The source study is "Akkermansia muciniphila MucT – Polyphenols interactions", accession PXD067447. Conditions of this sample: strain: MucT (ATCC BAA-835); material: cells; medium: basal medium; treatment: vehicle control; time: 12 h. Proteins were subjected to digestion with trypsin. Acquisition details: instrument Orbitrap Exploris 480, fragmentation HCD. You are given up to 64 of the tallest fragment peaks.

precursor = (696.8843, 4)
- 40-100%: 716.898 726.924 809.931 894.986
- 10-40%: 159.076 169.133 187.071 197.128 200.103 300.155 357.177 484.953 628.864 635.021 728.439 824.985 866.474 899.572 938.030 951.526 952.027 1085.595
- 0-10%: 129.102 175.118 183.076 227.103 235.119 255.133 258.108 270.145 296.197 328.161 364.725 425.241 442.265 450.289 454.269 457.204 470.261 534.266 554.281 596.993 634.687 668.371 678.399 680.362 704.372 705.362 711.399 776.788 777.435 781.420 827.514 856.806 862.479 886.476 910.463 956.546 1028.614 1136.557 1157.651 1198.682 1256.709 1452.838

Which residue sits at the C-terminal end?
The residue is arginine (R).

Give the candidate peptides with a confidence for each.
AQQEPVKEPEPVPVVEEPKATLITR, 99%

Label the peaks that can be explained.
175.118 (y_1), 183.076 (b_2-17), 200.103 (b_2), 296.197 (internal VPV), 328.161 (b_3), 425.241 (internal PVVE), 450.289 (y_8^2), 454.269 (internal EPVK), 457.204 (b_4), 484.953 (y_13^3), 554.281 (internal PVVEE), 628.864 (y_11^2), 678.399 (y_12^2), 680.362 (internal PVKEPE), 704.372 (b_19^3), 711.399 (y_19^3), 726.924 (y_13^2), 781.420 (b_7), 824.985 (y_15^2), 862.479 (y_23^3), 899.572 (y_8), 910.463 (b_8), 938.030 (y_17^2), 1028.614 (y_9), 1136.557 (b_10), 1157.651 (y_10), 1256.709 (y_11), 1452.838 (y_13)
Probably mixed in: DALGLGEPHIEEVPTQKVR/3 at m/z 696.71, with 187.071 (b_2), 300.155 (b_3), 357.177 (b_4), 470.261 (b_5), 728.439 (y_6), 827.514 (y_7), 956.546 (y_8), 1085.595 (y_9), 1198.682 (y_10)